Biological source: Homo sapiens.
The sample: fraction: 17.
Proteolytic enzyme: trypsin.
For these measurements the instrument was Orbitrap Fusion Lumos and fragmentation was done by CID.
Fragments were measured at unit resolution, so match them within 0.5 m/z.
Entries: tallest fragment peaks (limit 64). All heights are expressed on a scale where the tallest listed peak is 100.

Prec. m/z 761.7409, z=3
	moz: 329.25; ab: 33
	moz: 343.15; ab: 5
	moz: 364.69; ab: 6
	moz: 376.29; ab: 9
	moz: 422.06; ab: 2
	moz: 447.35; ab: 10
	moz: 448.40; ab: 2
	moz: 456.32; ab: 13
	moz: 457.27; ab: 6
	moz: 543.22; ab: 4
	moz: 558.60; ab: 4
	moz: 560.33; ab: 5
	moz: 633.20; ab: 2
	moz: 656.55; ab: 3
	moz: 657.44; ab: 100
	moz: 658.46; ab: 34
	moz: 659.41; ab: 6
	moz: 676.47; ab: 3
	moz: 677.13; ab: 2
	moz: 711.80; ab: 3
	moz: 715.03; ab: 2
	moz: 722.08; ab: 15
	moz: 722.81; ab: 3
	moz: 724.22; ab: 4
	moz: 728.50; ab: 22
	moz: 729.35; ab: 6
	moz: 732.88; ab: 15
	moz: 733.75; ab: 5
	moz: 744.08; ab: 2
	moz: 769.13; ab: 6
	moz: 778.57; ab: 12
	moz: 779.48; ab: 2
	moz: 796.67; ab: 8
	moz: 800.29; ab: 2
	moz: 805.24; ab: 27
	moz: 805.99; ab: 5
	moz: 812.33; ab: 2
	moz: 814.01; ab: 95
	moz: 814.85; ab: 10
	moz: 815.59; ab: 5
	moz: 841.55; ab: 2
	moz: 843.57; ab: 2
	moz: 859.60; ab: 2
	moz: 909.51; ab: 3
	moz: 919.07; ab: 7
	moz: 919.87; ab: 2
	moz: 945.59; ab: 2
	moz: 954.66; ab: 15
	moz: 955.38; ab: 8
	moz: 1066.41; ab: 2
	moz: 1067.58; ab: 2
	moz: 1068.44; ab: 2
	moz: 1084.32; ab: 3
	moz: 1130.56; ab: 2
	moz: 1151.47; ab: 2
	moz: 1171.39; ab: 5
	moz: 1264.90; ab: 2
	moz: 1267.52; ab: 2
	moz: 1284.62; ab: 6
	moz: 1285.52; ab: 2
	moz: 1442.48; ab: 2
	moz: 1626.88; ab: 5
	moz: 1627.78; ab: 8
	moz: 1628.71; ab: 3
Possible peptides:
1) [+229.1629]-IISNASC[+47.9847]TTNC[+57.0215]LAPLAK[+229.1629] (prob. 25%)
Observed mass: 2282.201 Da
Peak assignments:
  657.44 y4 or b4
  814.01 b13 2+ or y13 2+
  329.25 y4 2+ or b4 2+
  728.50 y5 or b5
  954.66 b16 2+
  722.08 b11 2+
  456.32 b2
  778.57 y12 2+ or b12 2+
  447.35 y2
  376.29 y1
  919.07 b15 2+
  815.59 b6
  343.15 b1
  560.33 y3
  558.60 y8 2+
  448.40 y2 isotope
  1067.58 b8
  945.59 b16-H2O 2+
  841.55 y6